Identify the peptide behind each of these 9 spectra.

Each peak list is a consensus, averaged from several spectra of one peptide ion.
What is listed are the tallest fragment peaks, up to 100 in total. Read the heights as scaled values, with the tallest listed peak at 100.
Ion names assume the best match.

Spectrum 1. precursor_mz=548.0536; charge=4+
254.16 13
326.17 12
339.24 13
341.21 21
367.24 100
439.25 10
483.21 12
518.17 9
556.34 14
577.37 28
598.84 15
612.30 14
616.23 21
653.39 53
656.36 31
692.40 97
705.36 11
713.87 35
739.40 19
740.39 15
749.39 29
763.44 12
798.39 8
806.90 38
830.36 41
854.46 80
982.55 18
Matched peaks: {"y7": 854.46, "y8 +K": 982.55, "y10++ +TI": 598.84, "y11++ +D": 656.36, "y12++ +D": 713.87, "y13++ +A": 749.39, "y14++ +D": 806.90, "b2 +RP": 254.16, "b3 +L": 367.24, "b5 +PL": 577.37, "b6 +D": 692.40, "b7 +A": 763.44, "y6-H2O": 739.40, "y12-NH3++": 705.36, "y14-NH3++": 798.39, "a3": 339.24, "int. PLD": 326.17, "int. LPLD": 439.25, "int. PEQQ": 483.21, "y6-H2O isotope": 740.39}
Putative peptide: RPLPLDADDTIKPEQQKPK
Est. probability: 99%

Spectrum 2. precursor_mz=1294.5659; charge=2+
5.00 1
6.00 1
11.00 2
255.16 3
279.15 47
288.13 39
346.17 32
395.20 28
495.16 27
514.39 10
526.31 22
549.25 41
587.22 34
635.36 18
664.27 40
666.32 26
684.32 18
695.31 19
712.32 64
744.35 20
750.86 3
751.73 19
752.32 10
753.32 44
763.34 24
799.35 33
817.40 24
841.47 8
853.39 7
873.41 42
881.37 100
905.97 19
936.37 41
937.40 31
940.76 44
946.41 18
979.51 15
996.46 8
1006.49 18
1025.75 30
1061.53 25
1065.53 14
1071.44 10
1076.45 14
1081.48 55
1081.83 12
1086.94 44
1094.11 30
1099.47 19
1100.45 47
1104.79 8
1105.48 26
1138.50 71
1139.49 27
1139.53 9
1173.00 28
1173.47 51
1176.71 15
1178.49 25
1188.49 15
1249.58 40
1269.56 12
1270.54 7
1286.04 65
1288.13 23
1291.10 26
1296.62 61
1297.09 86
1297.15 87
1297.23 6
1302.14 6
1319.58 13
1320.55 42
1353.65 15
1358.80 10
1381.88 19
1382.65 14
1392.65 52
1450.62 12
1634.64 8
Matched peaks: {"y3 +YGR": 395.20, "y6 +NEG": 695.31, "y7 +G": 752.32, "y8 +E": 881.37, "y10 +SL": 1081.48, "y11 +G": 1138.50, "y12 +M": 1269.56, "y13 +L": 1382.65, "y20++": 1099.47, "y21++ +F": 1173.00, "b6": 549.25, "b7 +Y": 712.32, "b8 +S": 799.35, "b12": 1319.58, "b13 +M": 1450.62, "b11-H2O": 1188.49, "a7": 684.32, "precursor-NH3++": 1286.04, "int. SYDE": 495.16, "y12 isotope": 1270.54}
Putative peptide: SGVFGTYSYDELMGSLEGNEGYGR
Est. probability: 99%

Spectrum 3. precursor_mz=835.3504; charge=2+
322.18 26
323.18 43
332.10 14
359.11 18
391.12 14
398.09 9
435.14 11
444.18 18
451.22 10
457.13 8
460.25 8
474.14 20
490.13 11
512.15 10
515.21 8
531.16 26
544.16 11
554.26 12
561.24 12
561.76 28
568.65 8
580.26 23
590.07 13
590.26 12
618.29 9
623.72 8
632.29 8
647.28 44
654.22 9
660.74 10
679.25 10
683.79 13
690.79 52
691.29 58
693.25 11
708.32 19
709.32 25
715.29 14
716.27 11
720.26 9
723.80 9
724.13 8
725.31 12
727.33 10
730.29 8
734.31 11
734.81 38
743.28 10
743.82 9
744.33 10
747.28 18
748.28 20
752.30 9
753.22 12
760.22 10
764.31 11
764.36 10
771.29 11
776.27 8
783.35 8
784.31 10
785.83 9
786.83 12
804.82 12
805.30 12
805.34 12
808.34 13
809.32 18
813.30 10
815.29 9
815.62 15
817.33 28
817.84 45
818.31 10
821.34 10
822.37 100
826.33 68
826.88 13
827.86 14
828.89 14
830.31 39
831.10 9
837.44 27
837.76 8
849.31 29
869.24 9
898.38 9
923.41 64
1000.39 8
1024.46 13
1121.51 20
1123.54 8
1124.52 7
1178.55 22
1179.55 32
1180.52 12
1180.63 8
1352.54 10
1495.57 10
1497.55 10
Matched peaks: {"y2 +FR": 322.18, "y3 +E": 451.22, "y4 +E": 580.26, "y5 +Q": 708.32, "y6 +N": 822.37, "y7 +T": 923.41, "y8 +T": 1024.46, "y9 +P": 1121.51, "y9++": 561.24, "y10 +G": 1178.55, "y11++ +D": 647.28, "y12++ +S": 690.79, "y13++ +S": 734.31, "b8": 747.28, "b14": 1495.57, "y5-NH3": 691.29, "y6-NH3": 805.34, "y13-H2O++": 725.31, "b4-H2O": 359.11, "b5-H2O": 474.14, "b6-H2O": 531.16, "b9-H2O": 830.31, "precursor-H2O++": 826.33, "y10 isotope": 1179.55}
Putative peptide: SDSSDGPTTNQEEFR
Est. probability: 99%

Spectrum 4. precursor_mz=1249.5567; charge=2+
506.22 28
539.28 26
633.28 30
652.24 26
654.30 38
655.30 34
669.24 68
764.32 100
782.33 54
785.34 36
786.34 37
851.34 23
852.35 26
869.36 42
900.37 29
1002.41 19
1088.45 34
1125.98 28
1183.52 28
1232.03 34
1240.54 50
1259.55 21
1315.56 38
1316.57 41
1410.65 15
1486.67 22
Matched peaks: {"y5": 539.28, "y6 +D": 654.30, "y7 +M": 785.34, "y8 +D": 900.37, "y10 +ST": 1088.45, "y13 +GGL": 1315.56, "b6": 669.24, "b7 +I": 782.33, "b8 +S": 869.36, "b12": 1183.52, "b13 +G": 1240.54, "b15 +GL": 1410.65, "b7-H2O": 764.32, "b8-H2O": 851.34, "y6 isotope": 655.30, "y13 isotope": 1316.57}
Putative peptide: TFSDMSISGSGLGGLSTDMDSFASK
Est. probability: 90%

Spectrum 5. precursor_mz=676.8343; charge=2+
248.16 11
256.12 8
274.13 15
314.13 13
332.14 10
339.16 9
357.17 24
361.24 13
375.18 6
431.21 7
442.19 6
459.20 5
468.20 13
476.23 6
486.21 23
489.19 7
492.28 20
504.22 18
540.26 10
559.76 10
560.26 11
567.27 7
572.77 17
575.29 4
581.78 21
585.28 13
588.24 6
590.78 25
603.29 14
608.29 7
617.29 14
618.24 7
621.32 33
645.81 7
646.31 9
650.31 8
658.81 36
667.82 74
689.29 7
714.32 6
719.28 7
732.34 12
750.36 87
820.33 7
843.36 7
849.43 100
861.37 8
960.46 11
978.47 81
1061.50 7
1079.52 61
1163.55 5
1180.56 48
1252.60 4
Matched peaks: {"y2 +TK": 248.16, "y3 +I": 361.24, "y4 +M": 492.28, "y5 +E": 621.32, "y6 +E": 750.36, "y7 +V": 849.43, "y8 +E": 978.47, "y9 +T": 1079.52, "y9++": 540.26, "y10 +T": 1180.56, "y10++": 590.78, "b3 +TAT": 274.13, "b4 +T": 375.18, "b5 +E": 504.22, "b6 +V": 603.29, "b8 +EE": 861.37, "y8-H2O": 960.46, "y9-H2O": 1061.50, "y10-H2O++": 581.78, "y11-H2O++": 617.29, "b3-H2O": 256.12, "b4-H2O": 357.17, "b5-H2O": 486.21, "b6-H2O": 585.28, "b7-H2O": 714.32, "b8-H2O": 843.36, "a5": 476.23, "a6": 575.29, "precursor-H2O++": 667.82, "int. TTE-H2O": 314.13, "int. TTE": 332.14, "int. TTEV": 431.21, "int. TEVE": 459.20, "int. VEEM": 489.19}
Putative peptide: TATTEVEEMITK
Est. probability: 99%

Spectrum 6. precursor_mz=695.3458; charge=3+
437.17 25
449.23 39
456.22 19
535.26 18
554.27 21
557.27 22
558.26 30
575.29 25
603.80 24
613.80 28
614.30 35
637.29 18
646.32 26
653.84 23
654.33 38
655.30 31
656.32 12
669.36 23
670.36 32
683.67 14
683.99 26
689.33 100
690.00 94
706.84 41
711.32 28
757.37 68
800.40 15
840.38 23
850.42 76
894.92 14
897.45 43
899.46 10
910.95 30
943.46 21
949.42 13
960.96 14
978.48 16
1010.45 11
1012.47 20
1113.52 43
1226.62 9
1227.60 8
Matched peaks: {"y6": 669.36, "y7 +M": 800.40, "y8 +P": 897.45, "y8++": 449.23, "y9 +D": 1012.47, "y10 +T": 1113.52, "y10++": 557.27, "y11 +I": 1226.62, "y11++": 613.80, "y12++ +W": 706.84, "y13++ +T": 757.37, "y15++ +SV": 850.42, "y18++ +AGQ": 978.48, "b7-NH3": 655.30, "b8-H2O": 840.38, "b18-NH3++": 960.96, "precursor-H2O+++": 689.33, "y11++ isotope": 614.30, "b7-NH3 isotope": 656.32}
Putative peptide: QAGQSVTWITDPMHGNTIK
Est. probability: 99%

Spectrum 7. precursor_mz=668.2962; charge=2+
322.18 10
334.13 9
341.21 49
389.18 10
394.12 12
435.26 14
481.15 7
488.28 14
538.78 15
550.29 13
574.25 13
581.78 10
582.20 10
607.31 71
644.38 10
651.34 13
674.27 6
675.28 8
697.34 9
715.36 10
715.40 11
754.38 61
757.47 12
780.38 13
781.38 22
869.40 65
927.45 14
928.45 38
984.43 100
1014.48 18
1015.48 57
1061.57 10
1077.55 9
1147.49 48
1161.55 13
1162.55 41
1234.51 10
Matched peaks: {"y2 +FR": 322.18, "y3 +I": 435.26, "y4 +D": 550.29, "y5 +G": 607.31, "y6 +F": 754.38, "y7 +D": 869.40, "y8 +D": 984.43, "y9 +Y": 1147.49, "y9++": 574.25, "y10 +S": 1234.51, "b5": 582.20, "b3-H2O": 334.13, "int. YDD": 394.12, "int. SYDD": 481.15}
Putative peptide: TSYDDFGDIFR
Est. probability: 99%

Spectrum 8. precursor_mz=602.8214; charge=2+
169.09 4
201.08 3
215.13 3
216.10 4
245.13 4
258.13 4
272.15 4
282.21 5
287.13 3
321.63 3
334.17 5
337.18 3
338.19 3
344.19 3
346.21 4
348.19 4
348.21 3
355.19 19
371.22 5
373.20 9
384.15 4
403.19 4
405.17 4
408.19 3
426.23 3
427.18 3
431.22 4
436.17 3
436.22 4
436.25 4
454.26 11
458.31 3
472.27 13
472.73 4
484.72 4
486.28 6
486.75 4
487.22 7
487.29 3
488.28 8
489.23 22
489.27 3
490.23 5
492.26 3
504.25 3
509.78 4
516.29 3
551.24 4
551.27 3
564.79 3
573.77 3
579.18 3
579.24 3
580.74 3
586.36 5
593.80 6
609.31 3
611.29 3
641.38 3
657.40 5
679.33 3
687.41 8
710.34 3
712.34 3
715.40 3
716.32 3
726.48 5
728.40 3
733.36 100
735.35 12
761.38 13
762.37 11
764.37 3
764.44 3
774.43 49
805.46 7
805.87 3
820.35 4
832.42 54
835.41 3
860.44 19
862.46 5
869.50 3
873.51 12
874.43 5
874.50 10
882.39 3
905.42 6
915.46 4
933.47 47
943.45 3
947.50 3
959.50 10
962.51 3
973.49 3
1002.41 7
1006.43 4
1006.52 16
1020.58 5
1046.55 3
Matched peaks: {"y5": 489.23, "y7 +MI": 733.36, "y8 +V": 832.42, "y9 +T": 933.47, "y10 +L": 1046.55, "b3 +SAL": 272.15, "b4 +T": 373.20, "b5 +V": 472.27, "y7-NH3": 716.32, "y8-NH3++": 408.19, "y9-H2O": 915.46, "b4-H2O": 355.19, "b5-H2O": 454.26, "precursor-H2O++": 593.80, "int. LT": 215.13, "int. MI": 245.13, "y5 isotope": 490.23}
Putative peptide: SALTVMIDAGAR
Est. probability: 99%

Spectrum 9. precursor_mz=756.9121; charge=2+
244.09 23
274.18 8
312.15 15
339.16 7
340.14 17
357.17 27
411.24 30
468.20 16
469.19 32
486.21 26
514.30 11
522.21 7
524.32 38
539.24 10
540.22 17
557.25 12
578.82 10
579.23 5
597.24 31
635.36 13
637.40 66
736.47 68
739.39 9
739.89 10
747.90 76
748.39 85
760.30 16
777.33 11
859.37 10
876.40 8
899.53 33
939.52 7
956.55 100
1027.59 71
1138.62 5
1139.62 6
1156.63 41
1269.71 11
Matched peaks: {"y2 +VR": 274.18, "y3 +H": 411.24, "y4 +L": 524.32, "y5 +L": 637.40, "y6 +V": 736.47, "y7 +Y": 899.53, "y8 +G": 956.55, "y9 +A": 1027.59, "y9++": 514.30, "y10 +E": 1156.63, "y10++": 578.82, "y11 +I": 1269.71, "y11++": 635.36, "b2 +QD": 244.09, "b3 +I": 357.17, "b4 +E": 486.21, "b5 +A": 557.25, "b7 +GY": 777.33, "b8 +V": 876.40, "y8-NH3": 939.52, "y10-H2O": 1138.62, "b3-H2O": 339.16, "b3-NH3": 340.14, "b4-H2O": 468.20, "b4-NH3": 469.19, "b5-H2O": 539.24, "b5-NH3": 540.22, "b6-NH3": 597.24, "b7-NH3": 760.30, "b8-NH3": 859.37, "precursor-H2O++": 747.90, "precursor-NH3++": 748.39, "y10-H2O isotope": 1139.62}
Putative peptide: QDIEAGYVLLHVR
Est. probability: 99%

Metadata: Sample source (organism): Zea mays. Fragmentation method: CID.